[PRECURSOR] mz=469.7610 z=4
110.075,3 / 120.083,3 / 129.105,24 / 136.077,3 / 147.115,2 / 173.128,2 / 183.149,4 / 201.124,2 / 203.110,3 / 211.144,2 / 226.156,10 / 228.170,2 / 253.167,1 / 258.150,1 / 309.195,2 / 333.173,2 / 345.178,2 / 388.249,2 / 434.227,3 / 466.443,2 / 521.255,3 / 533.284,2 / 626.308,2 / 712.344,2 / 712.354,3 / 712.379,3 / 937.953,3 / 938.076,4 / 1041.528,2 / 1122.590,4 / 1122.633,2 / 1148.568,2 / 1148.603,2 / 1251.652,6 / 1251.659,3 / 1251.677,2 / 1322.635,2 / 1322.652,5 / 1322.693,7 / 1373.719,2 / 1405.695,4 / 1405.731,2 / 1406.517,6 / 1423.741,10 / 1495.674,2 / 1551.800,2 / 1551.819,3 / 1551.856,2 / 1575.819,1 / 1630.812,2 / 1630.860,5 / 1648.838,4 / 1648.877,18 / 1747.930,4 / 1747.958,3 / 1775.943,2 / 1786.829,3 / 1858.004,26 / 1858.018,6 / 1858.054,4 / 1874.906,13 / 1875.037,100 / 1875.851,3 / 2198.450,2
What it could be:
- KVPKTAENFRALSTGEK 99%
Monoisotopic mass: 1875.0214 Da
Intensity explained: 23%
Cleavages seen: 11 of 16
Stretches of unproven order: N8-L12, G15-E16
Annotation: 120.083 immonium F | 147.115 y1 | 211.144 b2-NH3 | 228.170 b2 | 258.150 y2-H2O | 333.173 y3 | 434.227 y4 | 521.255 y5 | 626.308 y11++ | 712.354 y13++ | 1122.590 y10 | 1251.652 y11 | 1322.652 y12 | 1405.695 y13-H2O | 1423.741 y13 | 1551.819 y14 | 1630.860 y15-H2O | 1648.877 y15 | 1747.930 y16

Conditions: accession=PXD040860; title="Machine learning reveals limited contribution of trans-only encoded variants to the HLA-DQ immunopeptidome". In terms of species, the sample is from Homo sapiens. Sample details: run type: fraction series; strain: IHW09100; material: HLA-homozygous B lymphoblastoid cells; medium: RPMI with 15% fetal bovine serum and sodium pyruvate; extract: HLA-DQ-bound peptides (SPVL3 antibody affinity eluate); fraction: RP-HPLC fraction 18. There was no protease digestion in this experiment. Analysis was carried out on TripleTOF 5600.